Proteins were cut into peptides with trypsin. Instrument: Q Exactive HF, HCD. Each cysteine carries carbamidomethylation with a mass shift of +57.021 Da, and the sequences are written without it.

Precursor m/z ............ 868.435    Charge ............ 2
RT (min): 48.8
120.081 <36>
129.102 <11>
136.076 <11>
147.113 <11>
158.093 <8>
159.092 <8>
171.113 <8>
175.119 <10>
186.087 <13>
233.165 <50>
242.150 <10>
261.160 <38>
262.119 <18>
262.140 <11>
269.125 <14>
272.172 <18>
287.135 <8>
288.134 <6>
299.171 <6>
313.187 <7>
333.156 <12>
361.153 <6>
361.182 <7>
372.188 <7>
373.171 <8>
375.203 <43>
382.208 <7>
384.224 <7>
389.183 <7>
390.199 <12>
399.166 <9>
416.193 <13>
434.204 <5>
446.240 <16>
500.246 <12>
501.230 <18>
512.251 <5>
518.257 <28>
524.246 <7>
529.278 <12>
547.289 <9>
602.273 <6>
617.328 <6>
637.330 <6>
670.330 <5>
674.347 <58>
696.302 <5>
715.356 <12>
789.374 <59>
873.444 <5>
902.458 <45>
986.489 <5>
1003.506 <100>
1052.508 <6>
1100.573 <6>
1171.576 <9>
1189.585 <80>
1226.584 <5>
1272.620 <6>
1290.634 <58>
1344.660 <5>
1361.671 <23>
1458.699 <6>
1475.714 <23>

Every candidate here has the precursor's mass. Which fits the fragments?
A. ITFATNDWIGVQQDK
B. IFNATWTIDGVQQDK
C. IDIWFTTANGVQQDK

IFNATWTIDGVQQDK, candidate B. Matched b and y ions stand at 6 for A, 17 for B and 6 for C.

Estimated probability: 99%
Peak identities: y9+ = 1003.506, y10+ = 1189.585, y7+ = 789.374, y6+ = 674.347, y11+ = 1290.634, a2+ = 233.165, y8+ = 902.458, b3+ = 375.203, b2+ = 261.160, imm F = 120.081, y4+ = 518.257, y13+ = 1475.714, y12+ = 1361.671, FN internal = 262.119, y4-NH3+ = 501.230, b4+ = 446.240, NAT-H2O internal = 269.125, NA internal = 186.087, FNA internal = 333.156, y4-H2O+ = 500.246, y3+ = 390.199, b6-H2O+ = 715.356, b5-H2O+ = 529.278, y1+ = 147.113, y2+ = 262.140, y1-H2O+ = 129.102, y10-H2O+ = 1171.576, b5+ = 547.289, NAT internal = 287.135, y3-NH3+ = 373.171, imm W = 159.092, NA-CO internal = 158.093, y3-H2O+ = 372.188, TWT internal = 389.183, y11-H2O+ = 1272.620, TW internal = 288.134, y13-NH3+ = 1458.699, y5+ = 617.328, FNAT internal = 434.204, y9-NH3+ = 986.489